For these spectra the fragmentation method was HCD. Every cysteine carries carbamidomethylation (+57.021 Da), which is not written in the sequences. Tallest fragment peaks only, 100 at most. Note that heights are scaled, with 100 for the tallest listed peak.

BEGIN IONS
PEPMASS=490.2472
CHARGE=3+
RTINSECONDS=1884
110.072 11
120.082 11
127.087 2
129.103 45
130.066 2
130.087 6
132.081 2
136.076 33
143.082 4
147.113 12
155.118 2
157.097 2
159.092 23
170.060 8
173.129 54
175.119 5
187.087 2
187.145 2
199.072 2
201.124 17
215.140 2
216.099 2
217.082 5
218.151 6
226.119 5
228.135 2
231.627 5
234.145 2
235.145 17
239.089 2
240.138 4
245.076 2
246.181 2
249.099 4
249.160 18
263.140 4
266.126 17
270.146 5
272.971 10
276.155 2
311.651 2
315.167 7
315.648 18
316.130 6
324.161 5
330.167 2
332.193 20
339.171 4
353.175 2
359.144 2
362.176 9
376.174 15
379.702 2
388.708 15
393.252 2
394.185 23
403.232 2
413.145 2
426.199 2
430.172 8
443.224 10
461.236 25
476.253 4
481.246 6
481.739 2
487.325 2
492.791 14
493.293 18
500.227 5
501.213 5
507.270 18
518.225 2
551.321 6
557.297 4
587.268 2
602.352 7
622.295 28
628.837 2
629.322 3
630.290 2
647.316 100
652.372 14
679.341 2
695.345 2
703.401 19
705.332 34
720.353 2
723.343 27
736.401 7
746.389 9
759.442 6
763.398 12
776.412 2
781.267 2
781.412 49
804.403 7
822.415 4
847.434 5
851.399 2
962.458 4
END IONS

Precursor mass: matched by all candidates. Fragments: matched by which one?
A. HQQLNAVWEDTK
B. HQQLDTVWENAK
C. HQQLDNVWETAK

HQQLDTVWENAK, candidate B. Matched b and y ions by option: 6 for A, 18 for B and 10 for C.

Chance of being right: 99%
Fragment matches:
- 110.072: imm. H
- 129.103: y1-H2O
- 130.087: y1-NH3
- 147.113: y1
- 159.092: imm. W
- 199.072: int. DT-H2O
- 201.124: y2-NH3
- 217.082: int. DT
- 218.151: y2
- 249.099: b2-NH3
- 266.126: b2
- 311.651: b5 2+
- 315.167: y3-NH3
- 315.648: y5-NH3 2+
- 316.130: int. WE
- 324.161: y5 2+
- 330.167: int. LDT
- 332.193: y3
- 353.175: b6-H2O 2+
- 362.176: b6 2+
- 376.174: b3-H2O
- 394.185: b3
- 430.172: int. WEN
- 443.224: y4-H2O
- 461.236: y4
- 481.739: y8 2+
- 501.213: int. WENA
- 507.270: b4
- 622.295: b5
- 630.290: y5-NH3
- 647.316: y5
- 695.345: a6
- 705.332: b6-H2O
- 723.343: b6
- 746.389: y6
- 804.403: b7-H2O
- 822.415: b7
- 847.434: y7
- 962.458: y8